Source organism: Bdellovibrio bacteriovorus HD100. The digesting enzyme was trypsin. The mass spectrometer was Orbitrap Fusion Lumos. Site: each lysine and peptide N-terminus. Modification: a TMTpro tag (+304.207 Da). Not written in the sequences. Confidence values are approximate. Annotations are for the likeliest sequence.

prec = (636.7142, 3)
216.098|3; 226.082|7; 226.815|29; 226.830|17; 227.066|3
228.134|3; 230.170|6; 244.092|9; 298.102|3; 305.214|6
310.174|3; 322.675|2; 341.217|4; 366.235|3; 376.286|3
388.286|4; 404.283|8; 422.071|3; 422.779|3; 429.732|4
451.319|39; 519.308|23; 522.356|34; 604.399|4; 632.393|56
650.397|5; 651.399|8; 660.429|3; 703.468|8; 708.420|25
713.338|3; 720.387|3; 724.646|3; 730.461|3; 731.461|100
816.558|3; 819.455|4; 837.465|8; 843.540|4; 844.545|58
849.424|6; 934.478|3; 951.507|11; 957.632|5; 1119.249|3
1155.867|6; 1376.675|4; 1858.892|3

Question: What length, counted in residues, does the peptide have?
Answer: Peptide length = 12 residues.

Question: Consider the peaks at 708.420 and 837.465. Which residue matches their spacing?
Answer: The observed gap, 129.045, agrees with the residue mass of glutamate (E), 129.043.

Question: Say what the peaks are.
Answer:
- b4, 731.46
- b5, 844.55
- b3, 632.39
- y1, 451.32
- y2, 522.36
- y4, 708.42
- b2, 519.31
- y6, 951.51
- NE internal, 244.09
- y5, 837.47
- b1, 404.28
- y3, 651.40
- a4, 703.47
- NE-H2O internal, 226.08
- whole tag, 305.21
- b6, 957.63
- LIN internal, 341.22
- a3, 604.40
- y5-H2O, 819.46
- NE-CO internal, 216.10
- IN internal, 228.13
- a1, 376.29
- y6-NH3, 934.48

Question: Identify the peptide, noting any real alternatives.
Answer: VDLVLINEGEAK
Match probability: 0.99

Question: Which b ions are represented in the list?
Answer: b1, b2, b3, b4, b5 and b6.

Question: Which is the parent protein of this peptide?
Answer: Carbohydrate kinase, PfkB family (pfkB, Q6MPV6), residues 165 to 176.